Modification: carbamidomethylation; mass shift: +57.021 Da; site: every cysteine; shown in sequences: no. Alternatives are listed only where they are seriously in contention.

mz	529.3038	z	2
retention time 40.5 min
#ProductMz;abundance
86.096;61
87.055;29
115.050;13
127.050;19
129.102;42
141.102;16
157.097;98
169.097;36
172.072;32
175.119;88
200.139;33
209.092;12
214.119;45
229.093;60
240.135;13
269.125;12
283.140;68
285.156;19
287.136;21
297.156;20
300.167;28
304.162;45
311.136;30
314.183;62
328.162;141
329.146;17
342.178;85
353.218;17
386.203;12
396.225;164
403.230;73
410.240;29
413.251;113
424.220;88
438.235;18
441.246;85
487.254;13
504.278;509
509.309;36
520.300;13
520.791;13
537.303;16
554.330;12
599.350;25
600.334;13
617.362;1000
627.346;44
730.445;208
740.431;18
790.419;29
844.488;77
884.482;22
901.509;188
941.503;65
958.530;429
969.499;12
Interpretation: VGGNIITVER
P(correct): 99%
Chemical formula: C45H80N14O15 | Calculated mass: 1056.5928 Da | Error: +0.3 ppm | Cleavages seen: 9 of 9 | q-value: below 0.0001 | Species: Pisum sativum | Order taken from the database: none
Labelled peaks: imm. L/I = 86.096, imm. N = 87.055, int GG = 115.050, a2 = 129.102, b2 = 157.097, int GN = 172.072, y1 = 175.119, b3 = 214.119, int GGN = 229.093, int GNI = 285.156, y2-17 = 287.136, a4 = 300.167, y2 = 304.162, b4-17 = 311.136, b4 = 328.162, int GGNI = 342.178, y3-17 = 386.203, y3 = 403.230, a5 = 413.251, b5-17 = 424.220, b5 = 441.246, y4-17 = 487.254, y4 = 504.278, precursor-18^2 = 520.300, precursor-17^2 = 520.791, b6-17 = 537.303, b6 = 554.330, y5-18 = 599.350, y5-17 = 600.334, y5 = 617.362, y6 = 730.445, y7 = 844.488, y8-17 = 884.482, y8 = 901.509, y9-17 = 941.503, y9 = 958.530

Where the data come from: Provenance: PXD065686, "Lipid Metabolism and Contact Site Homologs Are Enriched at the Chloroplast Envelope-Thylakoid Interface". Origin (species): Lathyrus oleraceus. The sample: material: chloroplast membrane fraction; extract: sucrose gradient membrane fraction, in-gel tryptic digest. Digestion protease: trypsin. The measurements were made on Orbitrap Eclipse.